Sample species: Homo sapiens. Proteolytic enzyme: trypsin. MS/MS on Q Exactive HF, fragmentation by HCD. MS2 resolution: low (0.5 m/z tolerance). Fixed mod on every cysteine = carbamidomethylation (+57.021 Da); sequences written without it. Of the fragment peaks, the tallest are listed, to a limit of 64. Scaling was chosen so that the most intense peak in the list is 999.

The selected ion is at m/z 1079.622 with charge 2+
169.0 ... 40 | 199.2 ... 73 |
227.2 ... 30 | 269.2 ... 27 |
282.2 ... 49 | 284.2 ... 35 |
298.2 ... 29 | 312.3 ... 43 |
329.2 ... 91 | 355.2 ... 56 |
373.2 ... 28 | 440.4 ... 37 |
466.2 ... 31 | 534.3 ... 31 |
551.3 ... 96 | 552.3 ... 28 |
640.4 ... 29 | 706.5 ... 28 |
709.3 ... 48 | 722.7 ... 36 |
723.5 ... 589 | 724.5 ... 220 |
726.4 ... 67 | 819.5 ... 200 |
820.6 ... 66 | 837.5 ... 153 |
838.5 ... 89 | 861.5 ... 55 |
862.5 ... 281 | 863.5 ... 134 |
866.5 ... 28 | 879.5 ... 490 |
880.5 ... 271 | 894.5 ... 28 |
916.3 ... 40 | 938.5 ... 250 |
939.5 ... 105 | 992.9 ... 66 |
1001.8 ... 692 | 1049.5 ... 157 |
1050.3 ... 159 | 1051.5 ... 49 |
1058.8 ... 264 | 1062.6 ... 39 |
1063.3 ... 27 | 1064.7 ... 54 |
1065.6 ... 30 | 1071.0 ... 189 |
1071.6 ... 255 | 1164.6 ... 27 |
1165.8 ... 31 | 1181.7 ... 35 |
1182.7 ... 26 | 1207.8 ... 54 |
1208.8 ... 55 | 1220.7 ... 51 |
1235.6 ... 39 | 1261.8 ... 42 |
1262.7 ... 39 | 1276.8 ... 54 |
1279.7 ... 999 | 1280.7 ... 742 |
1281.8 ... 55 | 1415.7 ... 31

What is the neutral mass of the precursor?
2157.229 Da, where the mass equals 2 times (m/z − 1.00728).

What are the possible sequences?
- IIGATNRPDIIDPAILRPGR	very strong

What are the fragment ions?
b12+ = 1279.7, b12+ 13C = 1280.7, y8+ = 879.5, y8-NH3+ = 862.5, y8+ 13C = 880.5, parent-NH3++ = 1071.6, b9+ = 938.5, b16++ = 837.5, y8-NH3+ 13C = 863.5, b9+ 13C = 939.5, y3+ = 329.2, a2+ = 199.2, b7+ = 726.4, b4+ = 355.2, y8-H2O+ = 861.5, y11+ = 1220.7, b7-NH3+ = 709.3, b12-H2O+ = 1261.8, b3+ = 284.2, y13-NH3+ = 1415.7, b2+ = 227.2, b11+ = 1164.6

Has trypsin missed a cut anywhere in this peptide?
There are none.

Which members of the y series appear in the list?
y3, y8 and y11.